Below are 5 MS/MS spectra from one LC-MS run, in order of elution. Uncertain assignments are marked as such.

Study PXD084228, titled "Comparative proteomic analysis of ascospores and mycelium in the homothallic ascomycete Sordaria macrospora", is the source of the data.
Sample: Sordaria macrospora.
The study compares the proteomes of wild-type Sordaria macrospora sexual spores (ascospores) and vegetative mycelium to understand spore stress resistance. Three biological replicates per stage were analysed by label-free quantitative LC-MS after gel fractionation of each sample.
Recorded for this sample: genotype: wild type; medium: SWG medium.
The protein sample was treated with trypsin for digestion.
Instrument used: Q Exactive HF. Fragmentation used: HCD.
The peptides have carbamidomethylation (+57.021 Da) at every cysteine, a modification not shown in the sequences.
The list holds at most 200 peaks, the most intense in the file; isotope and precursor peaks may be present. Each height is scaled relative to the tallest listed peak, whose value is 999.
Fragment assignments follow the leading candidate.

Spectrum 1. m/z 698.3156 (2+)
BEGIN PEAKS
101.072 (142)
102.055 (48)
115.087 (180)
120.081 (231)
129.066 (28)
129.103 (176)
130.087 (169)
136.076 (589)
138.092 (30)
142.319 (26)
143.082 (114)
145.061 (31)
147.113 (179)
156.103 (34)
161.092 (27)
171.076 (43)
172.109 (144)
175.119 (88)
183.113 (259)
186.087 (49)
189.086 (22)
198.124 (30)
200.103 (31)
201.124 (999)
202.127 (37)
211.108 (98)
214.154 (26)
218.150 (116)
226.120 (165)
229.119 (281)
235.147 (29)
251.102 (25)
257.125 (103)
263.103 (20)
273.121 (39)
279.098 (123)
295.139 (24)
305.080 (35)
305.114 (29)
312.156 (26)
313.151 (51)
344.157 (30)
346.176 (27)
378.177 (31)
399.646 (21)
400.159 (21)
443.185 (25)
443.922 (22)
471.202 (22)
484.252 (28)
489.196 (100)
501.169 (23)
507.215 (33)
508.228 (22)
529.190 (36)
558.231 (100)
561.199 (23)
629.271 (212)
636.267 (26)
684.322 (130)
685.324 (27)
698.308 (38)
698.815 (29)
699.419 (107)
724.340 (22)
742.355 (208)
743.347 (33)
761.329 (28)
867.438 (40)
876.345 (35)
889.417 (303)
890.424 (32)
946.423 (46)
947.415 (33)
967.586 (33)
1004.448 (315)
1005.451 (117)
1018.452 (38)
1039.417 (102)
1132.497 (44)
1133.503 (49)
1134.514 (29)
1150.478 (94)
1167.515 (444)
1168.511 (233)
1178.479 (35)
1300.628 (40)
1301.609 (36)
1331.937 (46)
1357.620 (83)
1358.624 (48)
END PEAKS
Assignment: no peptide assigned
Measured neutral mass: 1394.617 Da

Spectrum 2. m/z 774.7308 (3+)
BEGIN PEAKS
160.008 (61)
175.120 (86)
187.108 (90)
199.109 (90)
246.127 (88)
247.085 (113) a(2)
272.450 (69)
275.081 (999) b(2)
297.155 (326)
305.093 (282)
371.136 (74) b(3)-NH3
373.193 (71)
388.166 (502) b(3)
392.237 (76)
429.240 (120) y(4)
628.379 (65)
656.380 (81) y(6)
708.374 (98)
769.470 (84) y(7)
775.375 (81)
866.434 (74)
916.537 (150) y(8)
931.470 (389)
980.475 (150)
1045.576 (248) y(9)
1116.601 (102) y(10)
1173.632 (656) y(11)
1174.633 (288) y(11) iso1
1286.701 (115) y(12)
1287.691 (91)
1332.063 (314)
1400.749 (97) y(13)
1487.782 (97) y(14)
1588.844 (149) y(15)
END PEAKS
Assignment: NCIVVM[Oxidation]TSNLGAEFLARPNAK with an M+1 precursor (confident)
Cleavages seen: 13 of 20
Measured neutral mass: 2321.171 Da (M+1 peak)

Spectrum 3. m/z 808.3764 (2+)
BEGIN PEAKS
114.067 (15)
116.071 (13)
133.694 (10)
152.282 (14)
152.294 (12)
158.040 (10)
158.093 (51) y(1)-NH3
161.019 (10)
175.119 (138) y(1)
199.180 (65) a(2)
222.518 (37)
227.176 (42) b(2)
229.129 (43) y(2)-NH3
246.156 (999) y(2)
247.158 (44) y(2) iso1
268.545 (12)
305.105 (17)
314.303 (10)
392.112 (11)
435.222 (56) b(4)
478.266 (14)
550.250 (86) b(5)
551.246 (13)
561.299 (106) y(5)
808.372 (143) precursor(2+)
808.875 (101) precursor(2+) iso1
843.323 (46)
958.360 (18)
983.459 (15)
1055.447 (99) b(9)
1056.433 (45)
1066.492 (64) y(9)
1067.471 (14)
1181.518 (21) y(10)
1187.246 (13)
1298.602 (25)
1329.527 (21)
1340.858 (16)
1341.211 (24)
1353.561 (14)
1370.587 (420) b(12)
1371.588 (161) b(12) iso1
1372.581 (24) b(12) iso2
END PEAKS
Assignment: ILADDFGWDVTDAR plus a sodium ion in place of a proton (+21.982 Da), site not determined (tentative)
Measured neutral mass: 1614.738 Da

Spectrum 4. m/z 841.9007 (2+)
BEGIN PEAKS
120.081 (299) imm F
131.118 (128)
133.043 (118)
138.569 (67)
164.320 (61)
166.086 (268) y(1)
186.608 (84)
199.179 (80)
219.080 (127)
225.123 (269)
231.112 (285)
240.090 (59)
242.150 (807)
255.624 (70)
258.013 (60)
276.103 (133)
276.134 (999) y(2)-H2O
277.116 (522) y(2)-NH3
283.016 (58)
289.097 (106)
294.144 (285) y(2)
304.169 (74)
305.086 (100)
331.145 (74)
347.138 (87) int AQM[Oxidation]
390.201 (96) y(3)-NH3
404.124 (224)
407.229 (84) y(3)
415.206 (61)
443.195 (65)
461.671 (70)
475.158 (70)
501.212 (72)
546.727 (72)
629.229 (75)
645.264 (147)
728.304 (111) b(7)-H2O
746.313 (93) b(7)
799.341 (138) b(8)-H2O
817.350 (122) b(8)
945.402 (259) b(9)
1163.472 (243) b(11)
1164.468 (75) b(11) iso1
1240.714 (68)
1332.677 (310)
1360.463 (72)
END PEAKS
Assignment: VNMQDASAQM[Oxidation]ALLQF (confident)
Cleavages seen: 7 of 14
Measured neutral mass: 1681.787 Da

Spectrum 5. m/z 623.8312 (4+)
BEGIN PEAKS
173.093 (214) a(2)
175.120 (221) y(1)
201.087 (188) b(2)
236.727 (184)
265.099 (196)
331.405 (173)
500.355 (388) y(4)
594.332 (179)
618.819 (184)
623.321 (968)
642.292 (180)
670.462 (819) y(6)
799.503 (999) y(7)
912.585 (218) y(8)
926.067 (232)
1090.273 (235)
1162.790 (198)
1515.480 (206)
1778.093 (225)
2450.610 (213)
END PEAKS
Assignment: AELEDDQYISLSNTLEGLVILR with an M+1 precursor (fairly confident)
Cleavages seen: 6 of 21
Measured neutral mass: 2491.296 Da (M+1 peak)